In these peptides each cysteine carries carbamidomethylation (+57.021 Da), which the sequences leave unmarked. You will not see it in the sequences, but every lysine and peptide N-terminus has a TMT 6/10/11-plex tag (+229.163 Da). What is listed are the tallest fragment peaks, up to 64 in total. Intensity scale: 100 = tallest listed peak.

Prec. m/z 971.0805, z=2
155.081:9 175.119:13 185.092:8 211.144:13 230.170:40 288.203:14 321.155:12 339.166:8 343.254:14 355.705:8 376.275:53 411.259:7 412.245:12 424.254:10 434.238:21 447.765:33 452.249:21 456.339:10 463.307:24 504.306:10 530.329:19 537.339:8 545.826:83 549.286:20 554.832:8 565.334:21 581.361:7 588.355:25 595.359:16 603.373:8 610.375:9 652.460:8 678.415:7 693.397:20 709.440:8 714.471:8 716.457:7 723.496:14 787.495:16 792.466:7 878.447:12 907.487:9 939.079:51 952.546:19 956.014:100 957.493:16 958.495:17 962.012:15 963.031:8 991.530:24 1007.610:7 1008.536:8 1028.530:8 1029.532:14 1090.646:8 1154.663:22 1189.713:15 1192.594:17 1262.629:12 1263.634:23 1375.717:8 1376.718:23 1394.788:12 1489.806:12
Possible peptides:
* LLM[Oxidation]IAPGIGLEPDK [favoured, 75%]
Neutral mass: 1940.146 Da
Annotation: y(1) = 376.275, p-CH4SO 2+ = 939.079, cleaved tag = 230.170, y(3) = 588.355, y(9) = 1154.663, b(5) = 787.495, b(5)-CH4SO = 723.496, b(1) = 343.254, b(2) = 456.339, b(3) = 603.373, b(4)-CH4SO = 652.460, b(4) = 716.457

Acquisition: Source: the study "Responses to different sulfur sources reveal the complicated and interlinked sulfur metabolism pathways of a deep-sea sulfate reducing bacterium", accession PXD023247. The sample was sourced from Oceanidesulfovibrio marinus. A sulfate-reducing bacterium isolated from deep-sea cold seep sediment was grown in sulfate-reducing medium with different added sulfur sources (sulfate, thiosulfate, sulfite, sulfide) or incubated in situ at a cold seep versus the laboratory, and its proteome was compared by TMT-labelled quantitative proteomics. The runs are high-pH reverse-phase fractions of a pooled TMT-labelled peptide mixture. Conditions of this sample: run type: fraction series; strain: CS1; material: cells. The proteins underwent trypsin digestion. The instrument in this experiment was Q Exactive Plus; ions were fragmented by HCD.